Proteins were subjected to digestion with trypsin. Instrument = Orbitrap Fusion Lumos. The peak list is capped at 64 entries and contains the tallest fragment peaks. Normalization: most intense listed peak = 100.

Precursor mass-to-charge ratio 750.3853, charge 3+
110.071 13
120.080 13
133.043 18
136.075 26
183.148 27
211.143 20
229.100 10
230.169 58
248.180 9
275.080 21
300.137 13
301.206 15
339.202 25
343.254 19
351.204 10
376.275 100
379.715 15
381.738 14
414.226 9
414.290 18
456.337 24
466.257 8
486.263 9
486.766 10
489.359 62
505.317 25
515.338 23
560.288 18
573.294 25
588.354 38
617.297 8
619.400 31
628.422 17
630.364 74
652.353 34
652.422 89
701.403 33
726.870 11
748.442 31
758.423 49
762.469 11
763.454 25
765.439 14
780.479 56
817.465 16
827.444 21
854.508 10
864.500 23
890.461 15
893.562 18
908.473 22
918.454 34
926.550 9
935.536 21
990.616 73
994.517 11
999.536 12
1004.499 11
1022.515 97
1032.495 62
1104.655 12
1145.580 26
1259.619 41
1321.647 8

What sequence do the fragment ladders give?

The precursor at m/z 750.3853, charge 3+, has a neutral mass of 2248.134 Da.

Reading from the C-terminal end, the y series starts at water plus a proton (19.018):
y1 376.275: +357.257 = K(+229.16)
y2 505.317: +129.042 = E
y3 652.353: +147.036 = M(+15.99)
y4 765.439: +113.086 = L/I
y6 999.536: +234.097 = a mass that would fit A + Y, or F + S, or H + P
Step from the final y ion to the whole peptide (MH+): 1249.61 = a gap, left open

The b ions, taken from the N-terminus, build up from a proton (1.007):
b1 343.254: +342.247 = L/I with the terminal +229.16
b2 456.337: +113.083 = L/I
b3 619.400: +163.063 = Y
b4 748.442: +129.042 = E
b5 908.473: +160.031 = C(+57.02)
b6 1022.515: +114.042 = N
b? 1321.647: +299.132 = a gap, left open

Joining the ladders at b 1022.515 and y 999.536: 228.10 = a mass that would fit D + L/I, or E + V, or M + P, or N + N
Joining the ladders at b 1321.647 and y 999.536: 71.03 = A
Joining the ladders at b 1321.647 and y 765.439: 163.06 = Y

Partial sequence: [TMT6plex]-LLYEC[Carbamidomethyl]N(228.10 Da)AYLM[Oxidation]EK[TMT6plex]. I and L are not distinguished.

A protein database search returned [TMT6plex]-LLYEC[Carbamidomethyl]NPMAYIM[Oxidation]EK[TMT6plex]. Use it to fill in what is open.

The gap of 228.10 is PM, calculated 228.093.
Calculated mass 2248.135 Da; observed 2248.134 Da.

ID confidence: 99%
Fragment matches: 133.043 = imm(C(cam)), 136.075 = imm(Y), 230.169 = tag ion, 300.137 = PMA internal, 343.254 = b1, 376.275 = y1, 456.337 = b2, 505.317 = y2, 588.354 = y3-CH4SO, 619.400 = b3, 652.353 = y3, 748.442 = b4, 765.439 = y4, 864.500 = y5-CH4SO, 890.461 = b5-H2O, 908.473 = b5, 935.536 = y6-CH4SO, 994.517 = a6, 999.536 = y6, 1004.499 = b6-H2O, 1022.515 = b6, 1321.647 = b9
Probable co-eluting peptide: [TMT6plex]-ALTDAGC[Carbamidomethyl]NLNPLQYIK[TMT6plex], charge 3, m/z 750.42; its peaks: 414.290 = b2, 489.359 = y2, 515.338 = b3, 630.364 = b4, 652.422 = y3, 701.403 = b5, 758.423 = b6, 780.479 = y4, 893.562 = y5, 918.454 = b7, 990.616 = y6, 1032.495 = b8, 1104.655 = y7, 1145.580 = b9, 1259.619 = b10